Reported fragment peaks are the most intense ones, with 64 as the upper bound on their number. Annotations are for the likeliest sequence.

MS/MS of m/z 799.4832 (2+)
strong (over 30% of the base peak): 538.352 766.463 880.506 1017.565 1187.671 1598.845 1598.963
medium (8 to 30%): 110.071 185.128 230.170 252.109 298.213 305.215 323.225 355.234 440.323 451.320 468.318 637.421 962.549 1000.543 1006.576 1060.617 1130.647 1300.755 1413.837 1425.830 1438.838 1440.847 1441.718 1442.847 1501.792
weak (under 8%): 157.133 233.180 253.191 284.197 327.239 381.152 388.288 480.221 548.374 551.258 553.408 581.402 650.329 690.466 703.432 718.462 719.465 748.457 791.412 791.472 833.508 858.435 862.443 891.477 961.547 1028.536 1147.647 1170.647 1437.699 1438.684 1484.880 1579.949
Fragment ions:
- y1 +K(tmtpro), 451.320
- y2 +S, 538.352
- y3 +V, 637.421
- y4 +E, 766.463
- y5 +N, 880.506
- y6 +H, 1017.565
- y7 +I, 1130.647
- y8 +G, 1187.671
- y9 +L, 1300.755
- y10 +I, 1413.837
- y11 +A, 1484.880
- b2 +LA, 185.128
- b3 +I, 298.213
- b5 +LG, 468.318
- b6 +I, 581.402
- b7 +H, 718.462
- b9 +NE, 961.547
- b10 +V, 1060.617
- b11 +S, 1147.647
- y4-H2O, 748.457
- y6-NH3, 1000.543
- y8-NH3, 1170.647
- a2, 157.133
- a5, 440.323
- a6, 553.408
- a7, 690.466
- internal-HN, 252.109
- internal-ILG, 284.197
- internal-AILG, 355.234
- internal-HNE, 381.152
- internal-HNEV, 480.221
- imm(H), 110.071
- intact tag, 305.215
Call: LAILGIHNEVSK(tmtpro)
Certainty: very high, 99%
Formula: C66[13C]7H125N17[15N]2O20; Monoisotopic mass: 1596.9524 Da; Intensity explained: 66%; Cleavages seen: 11 of 11; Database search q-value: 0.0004; Organism: Rattus norvegicus

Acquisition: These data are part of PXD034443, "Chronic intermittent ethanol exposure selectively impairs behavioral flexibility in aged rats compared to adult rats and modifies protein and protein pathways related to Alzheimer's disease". Material from Rattus norvegicus was analysed. The proteins were cleaved with trypsin. Tandem mass spectra were obtained on Q Exactive HF.